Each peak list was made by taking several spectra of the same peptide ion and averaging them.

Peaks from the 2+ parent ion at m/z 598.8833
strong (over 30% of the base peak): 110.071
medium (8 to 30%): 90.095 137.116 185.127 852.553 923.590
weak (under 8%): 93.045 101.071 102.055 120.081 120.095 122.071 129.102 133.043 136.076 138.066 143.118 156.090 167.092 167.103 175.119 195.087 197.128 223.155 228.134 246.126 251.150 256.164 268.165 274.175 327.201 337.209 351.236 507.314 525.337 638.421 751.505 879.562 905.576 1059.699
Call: HK(+8)ATLLGLGLR(+10)
Probability correct: 0.99
Modifications: a heavy SILAC label on K2 and a heavy SILAC label on R11; Formula: C41[13C]12H95N11[15N]6O13; Bonds covered: 7 of 10; From protein: Large ribosomal subunit protein uL30 (rpmD, P0AG51); Organism: Escherichia coli; Order taken from the database: G7-L10
Peak labels:
mz,ion
185.127,y1
525.337,y5
638.421,y6
751.505,y7
852.553,y8
923.590,y9
1059.699,y10
274.175,b2
905.576,y9-H2O
256.164,b2-H2O
327.201,b3-H2O
228.134,GLG internal
110.071,imm H

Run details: The sample under study is from Escherichia coli. The data were collected using HCD fragmentation.